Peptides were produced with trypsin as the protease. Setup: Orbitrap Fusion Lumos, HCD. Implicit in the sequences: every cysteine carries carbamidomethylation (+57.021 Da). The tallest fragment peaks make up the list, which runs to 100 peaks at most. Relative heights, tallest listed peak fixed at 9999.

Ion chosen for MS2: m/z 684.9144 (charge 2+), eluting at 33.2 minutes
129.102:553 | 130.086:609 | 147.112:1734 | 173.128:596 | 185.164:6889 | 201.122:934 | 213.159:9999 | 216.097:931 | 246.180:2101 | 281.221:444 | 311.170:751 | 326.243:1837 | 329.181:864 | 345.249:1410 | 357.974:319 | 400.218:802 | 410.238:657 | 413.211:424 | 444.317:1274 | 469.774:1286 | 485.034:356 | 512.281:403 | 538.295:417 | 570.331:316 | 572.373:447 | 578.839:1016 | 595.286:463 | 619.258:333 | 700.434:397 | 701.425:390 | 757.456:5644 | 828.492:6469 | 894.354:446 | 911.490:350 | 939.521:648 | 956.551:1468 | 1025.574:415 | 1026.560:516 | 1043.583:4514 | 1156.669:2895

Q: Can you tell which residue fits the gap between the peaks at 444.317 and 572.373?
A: The spacing of 128.056 matches glutamine (Q), whose residue mass is 128.059.

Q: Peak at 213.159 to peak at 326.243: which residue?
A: The gap is 113.084, which matches leucine or isoleucine (L/I), residue mass 113.084.

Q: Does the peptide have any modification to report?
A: None.

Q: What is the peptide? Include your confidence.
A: LVLSQAGQQVVVK (near certain, 99%)

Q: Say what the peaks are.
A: 129.102 y(1)-H2O, 130.086 y(1)-NH3, 147.112 y(1), 173.128 int LS-CO, 185.164 a(2), 201.122 int LS, 213.159 b(2), 216.097 int SQ, 246.180 y(2), 311.170 int LSQ-H2O, 326.243 b(3), 329.181 int LSQ, 345.249 y(3), 400.218 int LSQA, 413.211 int GQQV, 444.317 y(4), 572.373 y(5), 578.839 y(11)(2+), 700.434 y(6), 757.456 y(7), 828.492 y(8), 939.521 y(9)-NH3, 956.551 y(9), 1025.574 y(10)-H2O, 1026.560 y(10)-NH3, 1043.583 y(10), 1156.669 y(11)

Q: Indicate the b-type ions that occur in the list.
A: b2 and b3.

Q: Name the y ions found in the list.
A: y1, y2, y3, y4, y5, y6, y7, y8, y9, y10 and y11.

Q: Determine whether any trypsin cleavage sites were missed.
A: No, none.